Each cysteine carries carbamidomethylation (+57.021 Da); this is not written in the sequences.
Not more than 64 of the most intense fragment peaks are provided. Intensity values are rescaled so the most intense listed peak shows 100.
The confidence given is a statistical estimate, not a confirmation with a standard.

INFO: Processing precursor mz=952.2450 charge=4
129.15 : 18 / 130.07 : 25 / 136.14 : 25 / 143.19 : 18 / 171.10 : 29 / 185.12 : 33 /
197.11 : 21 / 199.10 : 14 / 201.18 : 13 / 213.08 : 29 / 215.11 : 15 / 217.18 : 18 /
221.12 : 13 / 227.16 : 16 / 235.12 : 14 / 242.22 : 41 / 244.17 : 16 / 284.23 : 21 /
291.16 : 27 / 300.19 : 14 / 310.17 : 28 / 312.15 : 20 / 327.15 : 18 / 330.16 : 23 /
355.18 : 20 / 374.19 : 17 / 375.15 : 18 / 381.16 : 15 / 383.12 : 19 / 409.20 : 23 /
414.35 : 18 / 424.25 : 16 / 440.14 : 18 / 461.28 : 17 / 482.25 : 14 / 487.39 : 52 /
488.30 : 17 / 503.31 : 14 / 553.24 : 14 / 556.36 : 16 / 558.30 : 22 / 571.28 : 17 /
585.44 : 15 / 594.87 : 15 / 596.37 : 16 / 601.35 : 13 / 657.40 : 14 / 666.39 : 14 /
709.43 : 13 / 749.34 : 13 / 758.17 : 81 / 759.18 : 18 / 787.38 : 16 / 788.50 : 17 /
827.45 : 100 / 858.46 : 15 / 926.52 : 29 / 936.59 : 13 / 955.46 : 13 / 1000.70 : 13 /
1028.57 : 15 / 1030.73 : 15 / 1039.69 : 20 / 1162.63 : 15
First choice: AVALSEIPDPVFSAGMVGHGAAVDPPHEVVQAVAPVSGK (probable)
Bonds covered: 13 of 38 | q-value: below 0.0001 | Observed mass: 3804.951 Da | Stretches of unproven order: A1-V2, S5-E6, I7-S13, A14-A22, V23-D24, P26-V29, V30-A32, P35-V36, S37-K39
What each peak is: y3 = 291.16, y5 = 487.39, y5^2 = 244.17, y6 = 558.30, y7 = 657.40, y10 = 955.46, y14^2 = 709.43, y15^2 = 758.17, y26^3 = 827.45, b2 = 171.10, b3 = 242.22, b4 = 355.18, b6 = 571.28, b22^2 = 1039.69, y1-NH3 = 130.07, b5-H2O = 424.25, b6-H2O = 553.24, b7-H2O = 666.39, b22-H2O^2 = 1030.73, a2 = 143.19, y5+i = 488.30

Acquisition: The sample under study is from Mycolicibacterium smegmatis. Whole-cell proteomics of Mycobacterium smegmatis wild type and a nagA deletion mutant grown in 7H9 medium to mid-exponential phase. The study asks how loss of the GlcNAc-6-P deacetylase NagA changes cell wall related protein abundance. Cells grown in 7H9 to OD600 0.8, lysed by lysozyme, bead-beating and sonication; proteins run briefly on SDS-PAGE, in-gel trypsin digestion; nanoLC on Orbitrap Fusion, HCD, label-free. Recorded for this sample: material: whole cells; medium: Middlebrook 7H9; time: mid-exponential phase (OD600 0.8); genotype: wild type. The digestion used trypsin. MS used: Orbitrap Fusion. Fragments were measured at unit resolution, so match them within 0.5 m/z.